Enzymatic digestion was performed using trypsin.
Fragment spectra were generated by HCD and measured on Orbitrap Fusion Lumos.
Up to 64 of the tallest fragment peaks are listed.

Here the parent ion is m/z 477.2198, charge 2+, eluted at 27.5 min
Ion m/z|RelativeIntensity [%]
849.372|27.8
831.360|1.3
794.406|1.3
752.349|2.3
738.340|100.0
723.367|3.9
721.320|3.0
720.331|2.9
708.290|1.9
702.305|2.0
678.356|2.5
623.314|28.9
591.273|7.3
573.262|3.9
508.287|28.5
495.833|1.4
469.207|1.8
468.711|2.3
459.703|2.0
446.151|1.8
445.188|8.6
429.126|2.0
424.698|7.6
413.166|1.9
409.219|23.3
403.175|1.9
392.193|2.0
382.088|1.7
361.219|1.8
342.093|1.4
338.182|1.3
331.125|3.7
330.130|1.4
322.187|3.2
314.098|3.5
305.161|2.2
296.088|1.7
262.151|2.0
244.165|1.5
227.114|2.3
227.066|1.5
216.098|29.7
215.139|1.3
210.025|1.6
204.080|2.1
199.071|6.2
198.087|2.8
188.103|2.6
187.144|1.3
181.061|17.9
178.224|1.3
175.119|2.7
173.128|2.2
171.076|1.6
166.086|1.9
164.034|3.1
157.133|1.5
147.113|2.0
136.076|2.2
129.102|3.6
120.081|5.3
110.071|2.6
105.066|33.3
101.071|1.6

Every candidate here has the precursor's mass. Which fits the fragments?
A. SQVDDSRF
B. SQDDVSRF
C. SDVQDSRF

Selected: B, SQDDVSRF. Looking at matched b and y ions, we get 5 for A, 9 for B and 3 for C.

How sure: near certain
Marked peaks: Imm-Q (101.071) | Imm-F (120.081) | y1 (166.086) | a2 (188.103) | b2-H2O (198.087) | b2-NH3 (199.071) | b2 (216.098) | y2-NH3 (305.161) | b3-NH3 (314.098) | y2 (322.187) | DDV internal (330.130) | b3 (331.125) | y3-NH3 (392.193) | y3 (409.219) | y7-H2O 2+ (424.698) | b4-NH3 (429.126) | b4 (446.151) | y4 (508.287) | y5 (623.314) | y6-H2O (720.331) | y6-NH3 (721.320) | y6 (738.340) | y7-NH3 (849.372)